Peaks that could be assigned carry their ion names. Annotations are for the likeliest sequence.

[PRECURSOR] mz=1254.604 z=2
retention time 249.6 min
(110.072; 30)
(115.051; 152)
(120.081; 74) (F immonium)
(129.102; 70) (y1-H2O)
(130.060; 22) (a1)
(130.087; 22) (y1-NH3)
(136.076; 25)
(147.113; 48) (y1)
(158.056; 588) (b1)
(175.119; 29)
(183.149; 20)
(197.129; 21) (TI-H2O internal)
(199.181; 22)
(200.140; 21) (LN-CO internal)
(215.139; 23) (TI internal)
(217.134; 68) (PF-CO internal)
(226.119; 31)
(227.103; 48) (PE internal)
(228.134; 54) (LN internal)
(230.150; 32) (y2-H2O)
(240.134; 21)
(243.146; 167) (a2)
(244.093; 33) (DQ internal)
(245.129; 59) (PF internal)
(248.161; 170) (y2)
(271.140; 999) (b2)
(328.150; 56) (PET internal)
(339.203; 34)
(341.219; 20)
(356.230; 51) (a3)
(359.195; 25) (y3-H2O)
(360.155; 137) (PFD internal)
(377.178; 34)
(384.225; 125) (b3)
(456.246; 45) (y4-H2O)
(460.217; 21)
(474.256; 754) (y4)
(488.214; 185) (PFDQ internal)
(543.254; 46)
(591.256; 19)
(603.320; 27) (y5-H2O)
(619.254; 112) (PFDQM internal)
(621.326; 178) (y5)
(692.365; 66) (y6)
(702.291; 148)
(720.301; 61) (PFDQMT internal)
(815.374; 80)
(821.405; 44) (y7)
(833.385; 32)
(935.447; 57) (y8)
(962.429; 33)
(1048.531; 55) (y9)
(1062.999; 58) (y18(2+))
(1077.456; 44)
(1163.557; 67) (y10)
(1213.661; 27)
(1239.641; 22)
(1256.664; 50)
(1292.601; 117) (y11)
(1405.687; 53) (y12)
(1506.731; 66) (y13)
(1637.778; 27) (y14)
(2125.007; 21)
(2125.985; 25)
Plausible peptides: {"[Carbamyl]-NLIPFDQMTIEDLNEAFPETK": "99%"}
Molecular formula: C111H170N26O38S; Calculated mass: 2507.1890 Da; Matched intensity: 83%; Cleavages seen: 16 of 20; Source protein: ATP synthase peripheral stalk subunit d, mitochondrial (ATP5PD, O75947); Neutral mass: 2507.193 Da; Residues whose order the peaks leave open: P4-Q7, P18-E19

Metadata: Sample source (organism): Homo sapiens. Sample conditions: material: cell line; strain: SNU119. Protein digestion was performed with trypsin. These are HCD spectra.